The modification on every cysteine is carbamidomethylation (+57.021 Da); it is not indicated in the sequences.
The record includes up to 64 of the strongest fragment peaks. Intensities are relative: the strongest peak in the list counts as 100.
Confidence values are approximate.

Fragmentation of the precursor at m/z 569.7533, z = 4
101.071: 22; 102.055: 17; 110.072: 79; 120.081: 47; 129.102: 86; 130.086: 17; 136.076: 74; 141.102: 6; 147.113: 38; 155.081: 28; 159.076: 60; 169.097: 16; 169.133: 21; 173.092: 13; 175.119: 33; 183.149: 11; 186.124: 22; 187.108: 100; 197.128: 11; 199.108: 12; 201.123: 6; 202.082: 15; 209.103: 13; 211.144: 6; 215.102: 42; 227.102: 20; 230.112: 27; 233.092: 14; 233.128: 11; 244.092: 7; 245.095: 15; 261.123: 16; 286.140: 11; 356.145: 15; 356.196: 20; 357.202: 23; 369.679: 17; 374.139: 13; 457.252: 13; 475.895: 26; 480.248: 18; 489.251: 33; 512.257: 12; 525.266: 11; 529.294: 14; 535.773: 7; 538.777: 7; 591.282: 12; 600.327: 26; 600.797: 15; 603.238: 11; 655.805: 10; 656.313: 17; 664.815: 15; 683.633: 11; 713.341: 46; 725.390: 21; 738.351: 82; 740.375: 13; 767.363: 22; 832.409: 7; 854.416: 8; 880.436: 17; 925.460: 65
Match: TGAPM[Oxidation]EM[Oxidation]TPEEFGKPEHAER (confidence 0.90)
Mods: oxidation on M5 and oxidation on M7; Monoisotopic mass: 2274.9885 Da; Error: -1.9 ppm; Matched intensity: 34%; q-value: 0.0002; Observed mass: 2274.984 Da
Interpreted peaks:
m/z 738.35: y6+
m/z 110.07: H immonium
m/z 159.08: b2+
m/z 120.08: F immonium
m/z 713.34: y12++
m/z 175.12: y1+
m/z 230.11: b3+
m/z 475.90: y12+++
m/z 369.68: y6++
m/z 102.06: E immonium
m/z 664.82: y11++
m/z 356.15: internal PEE
m/z 374.14: internal PM[Oxidation]E
m/z 512.26: y4+
m/z 603.24: b6+
m/z 655.81: y11-H2O++
m/z 535.77: y9++

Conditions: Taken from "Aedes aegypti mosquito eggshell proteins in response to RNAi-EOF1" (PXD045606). The analysed material came from Aedes aegypti aegypti. Experimental condition: material: eggshell from mature ovarian follicles; extract: 6 M guanidine hydrochloride extraction, gel band; time: 4 days after blood meal. Protein digestion was performed with trypsin. Data were collected on Q Exactive Plus.